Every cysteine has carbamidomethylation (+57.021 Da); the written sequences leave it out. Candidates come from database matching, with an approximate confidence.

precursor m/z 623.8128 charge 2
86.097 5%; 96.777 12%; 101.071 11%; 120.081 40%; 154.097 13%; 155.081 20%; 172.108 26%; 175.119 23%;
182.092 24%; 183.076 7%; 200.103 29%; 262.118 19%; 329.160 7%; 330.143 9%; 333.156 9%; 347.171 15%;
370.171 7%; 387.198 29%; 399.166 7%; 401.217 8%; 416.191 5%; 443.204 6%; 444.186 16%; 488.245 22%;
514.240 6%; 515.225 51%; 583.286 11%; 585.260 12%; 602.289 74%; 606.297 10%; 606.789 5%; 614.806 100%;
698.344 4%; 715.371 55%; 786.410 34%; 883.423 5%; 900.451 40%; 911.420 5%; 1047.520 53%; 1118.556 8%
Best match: QAFNAINTPDR
Estimated probability: 0.99
Alternatives: none close
Modifications: none
Formula: C53H83N17O18
Calculated monoisotopic mass: 1245.6102 Da
Precursor error: +0.7 ppm
Intensity explained: 89%
Fragment matches: y1 +R at 175.119, y3 +PD at 387.198, y4 +T at 488.245, y5 +N at 602.289, y6 +I at 715.371, y7 +A at 786.410, y8 +N at 900.451, y9 +F at 1047.520, y10 +A at 1118.556, b2 +QA at 200.103, b3 +F at 347.171, y3-NH3 at 370.171, y5-NH3 at 585.260, y6-NH3 at 698.344, y8-NH3 at 883.423, b2-H2O at 182.092, b2-NH3 at 183.076, b3-H2O at 329.160, b3-NH3 at 330.143, b4-H2O at 443.204, b4-NH3 at 444.186, b5-H2O at 514.240, b5-NH3 at 515.225, a1 at 101.071, a2 at 172.108, precursor-H2O++ at 614.806, internal-FN at 262.118, internal-AFN at 333.156, imm L/I at 86.097, imm F at 120.081

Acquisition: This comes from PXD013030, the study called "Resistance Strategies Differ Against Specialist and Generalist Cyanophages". The sample: organism: Synechococcus; treatment: cyanophage infection. Digested with trypsin. MS instrument: Q Exactive | fragmentation: HCD.